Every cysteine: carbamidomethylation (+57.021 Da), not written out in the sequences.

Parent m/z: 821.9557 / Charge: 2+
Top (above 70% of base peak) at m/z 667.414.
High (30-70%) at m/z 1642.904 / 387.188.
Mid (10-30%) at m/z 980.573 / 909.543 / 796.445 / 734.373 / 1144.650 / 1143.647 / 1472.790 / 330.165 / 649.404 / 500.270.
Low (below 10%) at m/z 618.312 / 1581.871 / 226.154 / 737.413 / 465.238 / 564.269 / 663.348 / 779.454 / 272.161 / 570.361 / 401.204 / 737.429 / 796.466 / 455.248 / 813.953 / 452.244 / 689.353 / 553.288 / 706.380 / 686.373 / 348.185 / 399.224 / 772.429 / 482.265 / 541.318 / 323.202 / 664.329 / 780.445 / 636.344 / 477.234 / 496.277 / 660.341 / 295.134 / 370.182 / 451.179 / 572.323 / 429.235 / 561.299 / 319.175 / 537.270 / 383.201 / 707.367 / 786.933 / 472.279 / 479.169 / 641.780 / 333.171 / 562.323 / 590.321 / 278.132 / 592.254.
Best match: AVTDLYAIEPPKTPK, 0.99
Modifications: none
Calculated mass: 1641.8978 Da
Mass error: -0.6 ppm
Cleavages seen: 9 of 14
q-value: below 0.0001
Protein: Aminoacyl-histidine dipeptidase (CCNA_03127, A0A0H3CE08)
Residues: 255-269
Protein's organism: Caulobacter vibrioides
Residues whose order the peaks leave open: A1-V2, P11-K15
Labelled peaks:
y2-H2O 226.15
b3 272.16
internal TDL 330.17
b4 387.19
internal VTDL 429.24
a5 472.28
internal YAIE 477.23
b5-H2O 482.27
b5 500.27
y5 570.36
y10++ 572.32
y6-H2O 649.40
y6 667.41
y12++ 686.37
a7 706.38
b7 734.37
y7 796.47
y8 909.54
y9 980.57
y10 1143.65
y10 isotope 1144.65
y13 1472.79
precursor 1642.90

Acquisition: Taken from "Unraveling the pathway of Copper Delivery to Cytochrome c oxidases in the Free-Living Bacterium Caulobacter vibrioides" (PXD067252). Sample organism: Caulobacter vibrioides NA1000. Conditions of this sample: strain: NA1000; material: whole cells. The enzyme used for digestion was trypsin. Acquisition was done on timsTOF Pro.